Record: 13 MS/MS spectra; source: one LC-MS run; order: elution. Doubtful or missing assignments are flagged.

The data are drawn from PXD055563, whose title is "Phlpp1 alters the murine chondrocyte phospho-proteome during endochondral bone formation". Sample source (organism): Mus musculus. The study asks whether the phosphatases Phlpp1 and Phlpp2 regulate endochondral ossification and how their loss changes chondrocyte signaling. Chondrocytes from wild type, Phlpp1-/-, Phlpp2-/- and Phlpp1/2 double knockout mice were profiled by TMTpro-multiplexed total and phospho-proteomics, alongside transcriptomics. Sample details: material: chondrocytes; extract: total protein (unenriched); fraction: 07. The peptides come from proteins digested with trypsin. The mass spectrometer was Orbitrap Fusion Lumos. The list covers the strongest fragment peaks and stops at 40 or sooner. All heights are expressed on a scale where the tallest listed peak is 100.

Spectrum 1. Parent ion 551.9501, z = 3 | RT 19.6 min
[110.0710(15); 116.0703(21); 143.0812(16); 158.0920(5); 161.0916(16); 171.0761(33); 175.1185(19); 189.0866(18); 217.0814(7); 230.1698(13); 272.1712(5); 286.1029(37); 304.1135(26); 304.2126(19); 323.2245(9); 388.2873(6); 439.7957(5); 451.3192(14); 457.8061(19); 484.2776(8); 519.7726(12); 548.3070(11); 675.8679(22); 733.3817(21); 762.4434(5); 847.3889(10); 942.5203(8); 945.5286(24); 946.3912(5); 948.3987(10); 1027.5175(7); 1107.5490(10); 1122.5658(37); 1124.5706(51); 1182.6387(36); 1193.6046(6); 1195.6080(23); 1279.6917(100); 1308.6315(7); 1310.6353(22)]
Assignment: STDAPSQSTGDRK(+304.21)
ID confidence: near certain, 99%
Modifications: a TMTpro tag on K13
Fragment ions:
451.3192	y1 +K(+304.21)
304.2126	y2++ +R
484.2776	y6++
548.3070	y7++ +Q
1182.6387	y8 +S
1279.6917	y9 +P
675.8679	y10++ +A
733.3817	y11++ +D
189.0866	b2 +ST
304.1135	b3 +D
762.4434	y4-NH3
171.0761	b2-H2O
286.1029	b3-H2O
161.0916	a2
217.0814	int. TD

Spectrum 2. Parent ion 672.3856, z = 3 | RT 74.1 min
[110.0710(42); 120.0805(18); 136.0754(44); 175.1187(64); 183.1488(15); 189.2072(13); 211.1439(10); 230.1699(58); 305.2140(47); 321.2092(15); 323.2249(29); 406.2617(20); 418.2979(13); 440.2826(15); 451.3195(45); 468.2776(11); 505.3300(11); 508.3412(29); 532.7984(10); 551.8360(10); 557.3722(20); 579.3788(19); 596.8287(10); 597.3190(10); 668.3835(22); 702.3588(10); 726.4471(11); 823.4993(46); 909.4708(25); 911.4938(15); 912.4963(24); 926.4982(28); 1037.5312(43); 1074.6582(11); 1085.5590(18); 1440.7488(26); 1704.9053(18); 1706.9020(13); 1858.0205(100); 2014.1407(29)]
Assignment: (+304.21)-RIPSAVSSPLNSPLDR at M+2
ID confidence: toss-up, 60%
Competing matches: something unlisted - toss-up, 40%
Fragment ions:
175.1187	y1 +R
911.4938	y8
1085.5590	y10 +SS
551.8360	b8++
557.3722	b2-NH3
406.2617	b5-H2O++
305.2140	whole tag
912.4963	y8 isotope

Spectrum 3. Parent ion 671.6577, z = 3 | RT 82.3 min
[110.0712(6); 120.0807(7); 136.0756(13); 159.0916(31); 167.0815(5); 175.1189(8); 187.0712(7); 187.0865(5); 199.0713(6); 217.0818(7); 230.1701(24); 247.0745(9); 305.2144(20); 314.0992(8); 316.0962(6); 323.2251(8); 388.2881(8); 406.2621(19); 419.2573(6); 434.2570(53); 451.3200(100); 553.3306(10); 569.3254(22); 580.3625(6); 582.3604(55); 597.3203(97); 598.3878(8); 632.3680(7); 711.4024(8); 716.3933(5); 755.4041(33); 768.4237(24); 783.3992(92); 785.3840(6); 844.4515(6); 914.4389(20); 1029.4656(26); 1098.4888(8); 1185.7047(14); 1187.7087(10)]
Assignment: (+304.21)-EYWMDSEGEMK(+304.21)
ID confidence: near certain, 99%
Modifications: a TMTpro tag on the N-terminus and a TMTpro tag on K11
Fragment ions:
451.3200	y1 +K(+304.21)
582.3604	y2 +M
711.4024	y3 +E
768.4237	y4 +G
434.2570	b1 +(+304.21)-E
597.3203	b2 +Y
783.3992	b3 +W
914.4389	b4 +M
1029.4656	b5 +D
1098.4888	b6-H2O
406.2621	a1
569.3254	a2
755.4041	a3
187.0712	int. EG
199.0713	int. SE-H2O
217.0818	int. SE
247.0745	int. MD
136.0756	imm. Y
159.0916	imm. W
305.2144	whole tag

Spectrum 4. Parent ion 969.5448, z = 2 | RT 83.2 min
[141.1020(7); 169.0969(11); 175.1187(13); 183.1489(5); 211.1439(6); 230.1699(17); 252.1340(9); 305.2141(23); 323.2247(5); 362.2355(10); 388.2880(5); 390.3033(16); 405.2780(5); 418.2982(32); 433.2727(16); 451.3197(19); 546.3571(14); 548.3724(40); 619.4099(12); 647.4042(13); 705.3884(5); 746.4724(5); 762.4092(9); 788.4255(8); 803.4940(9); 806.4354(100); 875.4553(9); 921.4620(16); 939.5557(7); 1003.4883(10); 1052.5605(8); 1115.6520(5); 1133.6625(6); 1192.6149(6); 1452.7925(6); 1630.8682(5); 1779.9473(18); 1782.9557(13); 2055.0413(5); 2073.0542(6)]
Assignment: (+304.21)-GALTVGITN(+0.98)TVGSSISR
ID confidence: near certain, 99%
Modifications: a TMTpro tag on the N-terminus and deamidation on N9
Fragment ions:
175.1187	y1 +R
705.3884	y7
806.4354	y8 +T
921.4620	y9 +N(+0.98)
1192.6149	y12 +GIT
362.2355	b1 +(+304.21)-G
433.2727	b2 +A
546.3571	b3 +L
647.4042	b4 +T
746.4724	b5 +V
803.4940	b6 +G
788.4255	y8-H2O
405.2780	a2
619.4099	a4
305.2141	whole tag

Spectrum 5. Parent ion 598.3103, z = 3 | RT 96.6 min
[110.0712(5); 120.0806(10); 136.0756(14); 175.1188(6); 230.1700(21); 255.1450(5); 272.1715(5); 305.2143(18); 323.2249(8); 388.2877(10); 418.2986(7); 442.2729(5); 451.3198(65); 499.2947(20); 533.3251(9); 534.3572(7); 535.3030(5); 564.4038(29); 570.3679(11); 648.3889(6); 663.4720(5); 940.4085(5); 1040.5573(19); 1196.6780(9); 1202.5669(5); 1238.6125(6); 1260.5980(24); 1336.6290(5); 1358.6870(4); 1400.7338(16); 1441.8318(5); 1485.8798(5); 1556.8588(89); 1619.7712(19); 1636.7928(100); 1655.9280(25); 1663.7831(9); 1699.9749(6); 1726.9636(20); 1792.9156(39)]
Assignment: (+304.21)-LDFIGVEGSNYPR with a sodium ion in place of a proton (+21.982 Da) (unlocalised)
ID confidence: toss-up, 40%
Competing matches: something unlisted - toss-up, 60%
Fragment ions:
175.1188	y1 +R
272.1715	y2 +P
1260.5980	y11
418.2986	b1 +(+304.21)-L
533.3251	b2 +D
1358.6870	b10
255.1450	y2-NH3
1792.9156	prec
120.0806	imm. F
136.0756	imm. Y
305.2143	whole tag

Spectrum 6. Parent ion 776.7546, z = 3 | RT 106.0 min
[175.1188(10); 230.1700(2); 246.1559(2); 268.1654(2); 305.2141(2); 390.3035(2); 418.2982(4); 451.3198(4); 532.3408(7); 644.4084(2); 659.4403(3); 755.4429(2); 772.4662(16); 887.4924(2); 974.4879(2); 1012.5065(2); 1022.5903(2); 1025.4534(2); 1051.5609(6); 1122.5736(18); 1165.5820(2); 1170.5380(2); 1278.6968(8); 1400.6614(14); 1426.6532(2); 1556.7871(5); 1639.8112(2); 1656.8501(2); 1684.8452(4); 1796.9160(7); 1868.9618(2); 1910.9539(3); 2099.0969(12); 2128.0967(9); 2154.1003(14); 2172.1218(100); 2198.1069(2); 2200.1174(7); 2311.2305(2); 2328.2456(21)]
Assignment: (+304.21)-LNPQTGLIDYDQLALTAR + a sodium ion in place of a proton (+21.982 Da) (site open)
ID confidence: very likely, 90%
Fragment ions:
175.1188	y1 +R
246.1559	y2 +A
644.4084	y6
772.4662	y7 +Q
887.4924	y8 +D
1796.9160	y16
1910.9539	y17 +N
418.2982	b1 +(+304.21)-L
532.3408	b2 +N
1278.6968	b9
1556.7871	b11 +YD
1684.8452	b12 +Q
1868.9618	b14 +LA
755.4429	y7-NH3
1170.5380	y10-NH3
390.3035	a1
1656.8501	a12
2328.2456	prec
305.2141	whole tag

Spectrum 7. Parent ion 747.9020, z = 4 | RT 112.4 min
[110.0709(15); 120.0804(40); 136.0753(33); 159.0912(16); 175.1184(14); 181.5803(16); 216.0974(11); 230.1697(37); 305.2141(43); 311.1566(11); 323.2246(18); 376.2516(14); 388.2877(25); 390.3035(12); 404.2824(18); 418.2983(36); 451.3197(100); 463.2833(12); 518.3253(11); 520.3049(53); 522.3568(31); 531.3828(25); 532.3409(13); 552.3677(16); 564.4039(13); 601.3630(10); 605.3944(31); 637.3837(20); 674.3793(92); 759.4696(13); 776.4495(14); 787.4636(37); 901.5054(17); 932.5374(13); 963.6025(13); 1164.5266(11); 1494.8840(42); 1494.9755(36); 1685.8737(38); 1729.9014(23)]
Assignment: (+304.21)-ASGPGLNTTGVPASLPVEFTIDAK(+304.21) and a calcium ion in place of two protons (+37.947 Da), position not fixed by the fragments
ID confidence: toss-up, 40%
Competing matches: something unlisted - toss-up, 60%
Fragment ions:
451.3197	y1 +K(+304.21)
522.3568	y2 +A
637.3837	y3 +D
1729.9014	y13
376.2516	b1 +(+304.21)-A
463.2833	b2 +S
520.3049	b3 +G
674.3793	b5 +PG
787.4636	b6 +L
901.5054	b7 +N
759.4696	a6
216.0974	int. NT
120.0804	imm. F
305.2141	whole tag

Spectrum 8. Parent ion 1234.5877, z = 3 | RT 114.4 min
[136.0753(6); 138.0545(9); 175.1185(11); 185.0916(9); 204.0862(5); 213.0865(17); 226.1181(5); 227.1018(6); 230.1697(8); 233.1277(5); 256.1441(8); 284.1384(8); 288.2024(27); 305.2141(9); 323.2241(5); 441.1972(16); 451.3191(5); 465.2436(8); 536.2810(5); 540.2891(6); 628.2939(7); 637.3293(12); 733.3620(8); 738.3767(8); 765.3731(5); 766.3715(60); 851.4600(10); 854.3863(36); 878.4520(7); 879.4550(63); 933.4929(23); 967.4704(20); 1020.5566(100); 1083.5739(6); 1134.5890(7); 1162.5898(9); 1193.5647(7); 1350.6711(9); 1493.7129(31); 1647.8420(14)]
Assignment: (+304.21)-DTMSDLPEIQN(+0.98)GASNSEIPYNGEPLSWFQR at M+1
ID confidence: toss-up, 50%
Competing matches: (+304.21)-DTMSDLPEIQNGASN(+0.98)SEIPYNGEPLSWFQR at M+1 - long shot, 5%; something unlisted - toss-up, 45%
Fragment ions (first sequence):
175.1185	y1 +R
933.4929	y7
1493.7129	y12
854.3863	b5
967.4704	b6 +L
1193.5647	b8 +PE
136.0753	imm. Y
305.2141	whole tag

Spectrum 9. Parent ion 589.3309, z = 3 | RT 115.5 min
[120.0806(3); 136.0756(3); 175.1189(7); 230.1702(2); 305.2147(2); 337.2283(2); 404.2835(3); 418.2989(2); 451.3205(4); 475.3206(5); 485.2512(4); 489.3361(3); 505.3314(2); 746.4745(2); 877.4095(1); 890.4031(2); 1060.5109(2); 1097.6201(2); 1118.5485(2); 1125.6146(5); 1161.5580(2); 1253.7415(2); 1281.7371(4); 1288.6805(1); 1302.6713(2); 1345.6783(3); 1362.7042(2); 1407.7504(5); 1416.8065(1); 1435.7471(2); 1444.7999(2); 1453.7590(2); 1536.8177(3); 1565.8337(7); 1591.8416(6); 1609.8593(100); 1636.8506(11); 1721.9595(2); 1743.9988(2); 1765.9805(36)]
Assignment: (+304.21)-VALTGLTVAEYFR and a sodium ion in place of a proton (+21.982 Da), position not fixed by the fragments
ID confidence: very likely, 90%
Fragment ions:
175.1189	y1 +R
485.2512	y3 +YF
1362.7042	y12
404.2835	b1 +(+304.21)-V
475.3206	b2 +A
746.4745	b5 +LTG
1281.7371	b10
1444.7999	b11 +Y
890.4031	y7-NH3
1060.5109	y9-NH3
1161.5580	y10-NH3
1345.6783	y12-NH3
1253.7415	a10
1416.8065	a11
1765.9805	prec
120.0806	imm. F
136.0756	imm. Y
305.2147	whole tag

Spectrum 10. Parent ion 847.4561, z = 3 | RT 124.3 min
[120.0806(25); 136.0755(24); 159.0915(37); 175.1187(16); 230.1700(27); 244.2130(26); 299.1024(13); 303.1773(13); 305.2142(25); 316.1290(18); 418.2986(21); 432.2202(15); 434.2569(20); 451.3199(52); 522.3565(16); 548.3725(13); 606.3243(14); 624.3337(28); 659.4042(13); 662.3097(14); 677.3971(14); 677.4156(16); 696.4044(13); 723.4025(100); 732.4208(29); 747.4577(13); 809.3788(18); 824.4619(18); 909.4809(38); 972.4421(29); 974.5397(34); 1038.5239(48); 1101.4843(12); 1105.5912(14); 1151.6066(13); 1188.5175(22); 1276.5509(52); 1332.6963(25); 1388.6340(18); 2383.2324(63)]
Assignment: (+304.21)-EISLWFQPEELVEYK(+304.21), carrying a sodium ion in place of a proton (+21.982 Da) at an undetermined site
ID confidence: toss-up, 40%
Competing matches: something unlisted - toss-up, 60%
Fragment ions:
451.3199	y1 +K(+304.21)
1332.6963	y8
434.2569	b1 +(+304.21)-E
747.4577	b4 +ISL
120.0806	imm. F
136.0755	imm. Y
159.0915	imm. W
305.2142	whole tag

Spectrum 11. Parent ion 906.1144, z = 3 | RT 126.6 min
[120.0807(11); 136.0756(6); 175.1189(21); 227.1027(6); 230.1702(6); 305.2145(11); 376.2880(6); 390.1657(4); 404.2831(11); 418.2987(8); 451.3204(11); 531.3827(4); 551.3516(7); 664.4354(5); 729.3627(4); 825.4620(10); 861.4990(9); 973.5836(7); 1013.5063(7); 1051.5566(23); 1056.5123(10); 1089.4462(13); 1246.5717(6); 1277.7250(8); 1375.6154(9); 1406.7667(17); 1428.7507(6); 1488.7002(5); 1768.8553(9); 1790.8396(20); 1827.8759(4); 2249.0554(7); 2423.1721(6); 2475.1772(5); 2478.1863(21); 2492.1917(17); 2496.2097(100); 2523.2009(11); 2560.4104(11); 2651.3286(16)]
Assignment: (+304.21)-VFIM(+15.99)DSC(+57.02)DELIPEYLNFIR, carrying a sodium ion in place of a proton (+21.982 Da) at an undetermined site
ID confidence: very likely, 90%
Fragment ions:
175.1189	y1 +R
825.4620	y6
1051.5566	y8 +PE
1277.7250	y10 +LI
1406.7667	y11 +E
1790.8396	y14 +SC(+57.02)D(+21.98)
404.2831	b1 +(+304.21)-V
551.3516	b2 +F
664.4354	b3 +I
2249.0554	y18-CH4SO
1246.5717	b8-CH4SO
1375.6154	b9-CH4SO
1488.7002	b10-CH4SO
1827.8759	b13-CH4SO
376.2880	a1
390.1657	int. PEY
120.0807	imm. F
136.0756	imm. Y
305.2145	whole tag

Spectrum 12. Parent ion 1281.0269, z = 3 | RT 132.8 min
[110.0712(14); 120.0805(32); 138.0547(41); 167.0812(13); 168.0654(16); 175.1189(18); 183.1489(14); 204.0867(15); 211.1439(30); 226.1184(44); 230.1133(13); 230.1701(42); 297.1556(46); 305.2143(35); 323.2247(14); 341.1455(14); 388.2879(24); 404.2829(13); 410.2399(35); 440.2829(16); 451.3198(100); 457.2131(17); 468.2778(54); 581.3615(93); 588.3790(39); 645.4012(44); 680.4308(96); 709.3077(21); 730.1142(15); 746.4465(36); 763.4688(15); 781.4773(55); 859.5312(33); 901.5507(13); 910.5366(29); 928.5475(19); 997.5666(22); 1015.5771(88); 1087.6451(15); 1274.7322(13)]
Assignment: (+304.21)-YLVTFSPLMDTQDDPQAIIIWDILTGHK(+304.21) at M+2
ID confidence: very likely, 90%
Modifications: a TMTpro tag on the N-terminus and a TMTpro tag on K28
Fragment ions:
451.3198	y1 +K(+304.21)
588.3790	y2 +H
645.4012	y3 +G
746.4465	y4 +T
859.5312	y5 +L
1087.6451	y7 +DI
468.2778	b1 +(+304.21)-Y
581.3615	b2 +L
680.4308	b3 +V
781.4773	b4 +T
928.5475	b5 +F
1015.5771	b6 +S
763.4688	b4-H2O
910.5366	b5-H2O
997.5666	b6-H2O
440.2829	a1
183.1489	int. PL-CO
211.1439	int. PL
226.1184	int. PQ
230.1133	int. TQ
297.1556	int. PQA
341.1455	int. DPQ
410.2399	int. PQAI
457.2131	int. PLMD
110.0712	imm. H
120.0805	imm. F
305.2143	whole tag

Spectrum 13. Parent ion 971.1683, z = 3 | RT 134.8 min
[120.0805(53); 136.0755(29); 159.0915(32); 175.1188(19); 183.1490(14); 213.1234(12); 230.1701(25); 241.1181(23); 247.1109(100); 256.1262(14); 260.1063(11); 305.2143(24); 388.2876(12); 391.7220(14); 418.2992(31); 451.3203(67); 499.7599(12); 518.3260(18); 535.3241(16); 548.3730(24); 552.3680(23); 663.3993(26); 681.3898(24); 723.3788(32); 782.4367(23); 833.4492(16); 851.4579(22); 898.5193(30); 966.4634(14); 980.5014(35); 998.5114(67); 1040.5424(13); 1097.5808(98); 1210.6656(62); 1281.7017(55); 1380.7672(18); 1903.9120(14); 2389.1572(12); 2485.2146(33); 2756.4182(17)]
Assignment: (+304.21)-NVYTSEVLAVVMQQLMEQSPLPM
ID confidence: very likely, 90%
Modifications: a TMTpro tag on the N-terminus | Peptide ends: one end was not made by the enzyme
Fragment ions:
247.1109	y2 +PM
518.3260	b2 +(+304.21)-NV
681.3898	b3 +Y
782.4367	b4 +T
998.5114	b6 +SE
1097.5808	b7 +V
1210.6656	b8 +L
1281.7017	b9 +A
1380.7672	b10 +V
851.4579	b5-H2O
980.5014	b6-H2O
260.1063	int. MQ
136.0755	imm. Y
305.2143	whole tag